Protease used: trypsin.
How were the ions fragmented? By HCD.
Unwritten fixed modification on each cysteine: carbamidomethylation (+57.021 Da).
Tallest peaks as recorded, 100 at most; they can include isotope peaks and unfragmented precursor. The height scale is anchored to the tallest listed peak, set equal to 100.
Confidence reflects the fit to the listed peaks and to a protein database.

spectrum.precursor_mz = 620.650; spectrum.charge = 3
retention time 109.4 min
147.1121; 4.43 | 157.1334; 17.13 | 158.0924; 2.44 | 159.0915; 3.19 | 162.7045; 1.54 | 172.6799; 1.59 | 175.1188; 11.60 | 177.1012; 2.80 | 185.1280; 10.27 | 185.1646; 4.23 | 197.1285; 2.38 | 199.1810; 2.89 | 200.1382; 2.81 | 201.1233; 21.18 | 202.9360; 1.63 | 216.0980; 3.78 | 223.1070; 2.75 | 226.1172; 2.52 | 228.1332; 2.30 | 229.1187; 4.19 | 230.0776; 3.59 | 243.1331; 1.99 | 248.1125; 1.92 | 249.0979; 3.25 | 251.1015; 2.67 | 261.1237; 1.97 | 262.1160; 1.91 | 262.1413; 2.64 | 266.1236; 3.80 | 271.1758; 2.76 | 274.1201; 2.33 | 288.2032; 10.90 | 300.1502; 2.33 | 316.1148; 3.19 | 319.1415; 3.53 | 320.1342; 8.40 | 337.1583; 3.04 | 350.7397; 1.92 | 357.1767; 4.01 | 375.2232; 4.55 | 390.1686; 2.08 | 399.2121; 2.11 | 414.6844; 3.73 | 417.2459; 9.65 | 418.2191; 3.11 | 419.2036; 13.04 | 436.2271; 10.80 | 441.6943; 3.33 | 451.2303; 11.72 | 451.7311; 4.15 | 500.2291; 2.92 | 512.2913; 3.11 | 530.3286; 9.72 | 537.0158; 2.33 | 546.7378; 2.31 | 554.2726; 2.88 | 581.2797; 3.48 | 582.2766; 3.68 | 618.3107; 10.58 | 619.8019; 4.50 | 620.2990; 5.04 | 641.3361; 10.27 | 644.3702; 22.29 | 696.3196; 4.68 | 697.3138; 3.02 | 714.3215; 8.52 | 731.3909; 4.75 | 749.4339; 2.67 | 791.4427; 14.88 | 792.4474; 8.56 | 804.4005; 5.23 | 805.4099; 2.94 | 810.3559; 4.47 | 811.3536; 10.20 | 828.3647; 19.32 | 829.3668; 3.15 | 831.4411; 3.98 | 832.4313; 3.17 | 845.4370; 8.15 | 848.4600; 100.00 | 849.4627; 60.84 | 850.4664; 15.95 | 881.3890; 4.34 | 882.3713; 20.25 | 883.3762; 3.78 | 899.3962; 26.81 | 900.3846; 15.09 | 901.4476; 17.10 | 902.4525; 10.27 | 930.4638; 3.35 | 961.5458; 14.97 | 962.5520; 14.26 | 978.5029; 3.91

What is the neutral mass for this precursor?
Mass (neutral) 1858.928 Da, computed as (m/z − 1.00728) × 3.

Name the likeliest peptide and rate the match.
QHAVYDNAIGFNIELR
P(correct): 0.99

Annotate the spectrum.
y7 848.4600, y7 M+1 849.4627, b8 899.3962, y5 644.3702, b8-NH3 882.3713, b7 828.3647, internal AI-CO 157.1334, y7 M+2 850.4664, y8 961.5458, y6 791.4427, y8 M+1 962.5520, b4-NH3 419.2036, y1 175.1188, y2 288.2032, b4 436.2271, internal AI 185.1280, y4 530.3286, y3 417.2459, y6 M+1 792.4474, b6 714.3215, b3-NH3 320.1342, b7-H2O 810.3559, b8-H2O 881.3890, internal NIE 357.1767, y7-NH3 831.4411, b2 266.1236, b8-NH3 M+1 883.3762, b7^2 414.6844, internal DN 230.0776, internal GFN 319.1415, b5-H2O 581.2797, b8-NH3^2 441.6943, b2-NH3 249.0979, b7 M+1 829.3668, b4-H2O 418.2191, b3 337.1583, internal NI-CO 200.1382, y2-NH3 271.1758, y1-NH3 158.0924, b5^2 300.1502, internal NI 228.1332, internal IE 243.1331, b2-H2O 248.1125, internal FN 262.1160

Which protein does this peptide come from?
LPS-assembly protein LptD (lptD, Q8XA13, Escherichia coli), residues 744 to 759.

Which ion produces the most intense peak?
It is y7 at m/z 848.4600: the last 7 residues (GFNIELR), charge 1+.

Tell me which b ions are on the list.
b2, b3, b4, b5, b6, b7 and b8.